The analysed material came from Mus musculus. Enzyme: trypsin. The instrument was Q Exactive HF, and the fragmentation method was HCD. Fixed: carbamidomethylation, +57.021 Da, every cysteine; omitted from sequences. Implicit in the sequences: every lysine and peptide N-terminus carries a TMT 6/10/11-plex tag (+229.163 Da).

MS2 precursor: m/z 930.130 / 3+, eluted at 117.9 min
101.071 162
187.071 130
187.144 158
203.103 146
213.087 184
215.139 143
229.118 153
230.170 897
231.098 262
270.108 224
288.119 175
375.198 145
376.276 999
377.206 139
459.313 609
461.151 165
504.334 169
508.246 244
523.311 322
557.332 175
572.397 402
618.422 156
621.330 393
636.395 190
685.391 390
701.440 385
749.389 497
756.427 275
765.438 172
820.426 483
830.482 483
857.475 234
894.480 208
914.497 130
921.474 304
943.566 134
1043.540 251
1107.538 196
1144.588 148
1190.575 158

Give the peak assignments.
- 376.28: y1
- 523.31: y2
- 636.40: y3
- 765.44: y4
- 894.48: y5
- 377.21: b1
- 508.25: b2
- 621.33: b3
- 749.39: b4
- 820.43: b5
- 921.47: b6
- 1107.54: b8
- 459.31: y2-CH4SO
- 572.40: y3-CH4SO
- 701.44: y4-CH4SO
- 830.48: y5-CH4SO
- 943.57: y6-CH4SO
- 557.33: b3-CH4SO
- 685.39: b4-CH4SO
- 756.43: b5-CH4SO
- 857.48: b6-CH4SO
- 914.50: b7-CH4SO
- 1043.54: b8-CH4SO
- 1144.59: b9-CH4SO
- 1190.58: b9-H2O
- 270.11: internal TGE-H2O
- 288.12: internal TGE
- 461.15: internal TEDD
- 101.07: immonium Q
- 230.17: intact tag

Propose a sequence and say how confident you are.
- M(+15.99)MLQATGETITEDDIEELM(+15.99)K | 90%
- MM(+15.99)LQATGETITEDDIEELM(+15.99)K | 5%
Same sequence; the site is what is uncertain.

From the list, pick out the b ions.
b1, b2, b3, b4, b5, b6 and b8.

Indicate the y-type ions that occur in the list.
y1, y2, y3, y4 and y5.

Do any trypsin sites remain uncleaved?
No.

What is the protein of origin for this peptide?
Troponin C, slow skeletal and cardiac muscles (Tnnc1, P19123), residues 119 to 138.